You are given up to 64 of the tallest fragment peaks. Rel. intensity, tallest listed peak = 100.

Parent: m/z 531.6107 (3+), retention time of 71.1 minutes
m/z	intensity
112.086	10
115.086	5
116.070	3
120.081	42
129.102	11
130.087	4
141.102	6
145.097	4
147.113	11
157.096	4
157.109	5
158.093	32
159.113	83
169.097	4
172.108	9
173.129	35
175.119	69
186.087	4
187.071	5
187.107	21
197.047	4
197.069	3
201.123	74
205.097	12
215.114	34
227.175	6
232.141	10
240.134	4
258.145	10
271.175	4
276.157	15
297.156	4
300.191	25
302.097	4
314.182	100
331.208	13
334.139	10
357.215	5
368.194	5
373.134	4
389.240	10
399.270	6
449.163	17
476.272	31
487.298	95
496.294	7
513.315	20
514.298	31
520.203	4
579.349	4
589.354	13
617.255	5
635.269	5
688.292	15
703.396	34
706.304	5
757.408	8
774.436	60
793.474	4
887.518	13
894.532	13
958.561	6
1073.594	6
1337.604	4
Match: SVFGEDALANLSIEK
Est. probability: 99%
Mods: none
Molecular formula: C70H113N17O25
Error: +0.6 ppm
Matched intensity: 38%
Cleavages seen: 11 of 14
Protein: Coatomer subunit beta (SMACR_07343, A0A8S8ZH61)
Species: Sordaria macrospora
Precursor neutral mass: 1591.810 Da
Order not fixed by the main ion series: S1-V2, F3-E5
Explained peaks: [(147.113, "y1"), (276.157, "y2"), (389.240, "y3"), (476.272, "y4"), (589.354, "y5"), (703.396, "y6"), (774.436, "y7"), (887.518, "y8"), (958.561, "y9"), (1073.594, "y10"), (187.107, "b2"), (635.269, "b6"), (706.304, "b7"), (129.102, "y1-H2O"), (130.087, "y1-NH3"), (258.145, "y2-H2O"), (757.408, "y7-NH3"), (169.097, "b2-H2O"), (617.255, "b6-H2O"), (688.292, "b7-H2O"), (159.113, "a2"), (302.097, "int. GED"), (334.139, "int. FGE"), (373.134, "int. GEDA"), (120.081, "immonium F")]

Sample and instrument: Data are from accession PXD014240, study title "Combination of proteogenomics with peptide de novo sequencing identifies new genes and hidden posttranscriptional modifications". The sample was sourced from Sordaria macrospora. Recorded for this sample: strain: R19027 (wild type); genotype: wild type; genome: PRJNA391581; material: mycelium; time: 7 days; medium: BMM liquid medium; method: trypsin digestion, pH 8. The enzyme used for digestion was trypsin.